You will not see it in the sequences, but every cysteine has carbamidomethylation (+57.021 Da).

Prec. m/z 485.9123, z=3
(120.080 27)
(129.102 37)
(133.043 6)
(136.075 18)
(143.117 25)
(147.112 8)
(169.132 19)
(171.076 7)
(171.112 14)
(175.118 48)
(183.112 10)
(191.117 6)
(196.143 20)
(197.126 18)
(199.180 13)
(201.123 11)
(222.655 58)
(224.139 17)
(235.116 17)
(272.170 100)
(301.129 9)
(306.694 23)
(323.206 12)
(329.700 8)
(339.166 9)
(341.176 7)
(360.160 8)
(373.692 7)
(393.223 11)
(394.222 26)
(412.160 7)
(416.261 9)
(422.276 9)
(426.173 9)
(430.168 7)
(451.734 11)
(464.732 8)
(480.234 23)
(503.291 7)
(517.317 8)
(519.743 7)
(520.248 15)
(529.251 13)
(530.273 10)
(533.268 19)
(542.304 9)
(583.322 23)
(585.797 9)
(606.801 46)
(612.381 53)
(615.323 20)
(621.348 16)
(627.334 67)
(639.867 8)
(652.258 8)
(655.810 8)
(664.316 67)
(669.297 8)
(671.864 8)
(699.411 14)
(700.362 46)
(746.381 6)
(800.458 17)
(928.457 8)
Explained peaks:
120.080: Imm-F
136.075: Imm-Y
175.118: y(1)
222.655: y(3)^2+
329.700: y(5)^2+
394.222: y(6)^2+
451.734: y(7)^2+
480.234: parent-17^3+
533.268: y(8)^2+
542.304: y(4)-17
606.801: y(9)^2+
652.258: b(5)-17
664.316: y(10)^2+
Proposed peptides: {"KDFYDEVDIRR": "almost certain"}
Modified residues: none; Molecular formula: C64H98N18O21; Calculated mass: 1454.7154 Da; Bond coverage: 8 of 10; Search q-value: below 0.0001; Protein: Translation initiation factor eIF2B subunit epsilon (eif-2bepsilon, Q18994); Neutral mass: 1454.715 Da; Residues whose order the peaks leave open: V7-D8, I9-R10

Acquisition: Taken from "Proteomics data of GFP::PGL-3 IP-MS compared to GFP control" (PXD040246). The sample comes from Caenorhabditis elegans. Experimental condition: material: embryos; treatment: heat stress (26 °C); extract: GFP-Trap immunoprecipitation. The protein sample was treated with trypsin for digestion. How were the spectra acquired? On Orbitrap Exploris 480, using HCD.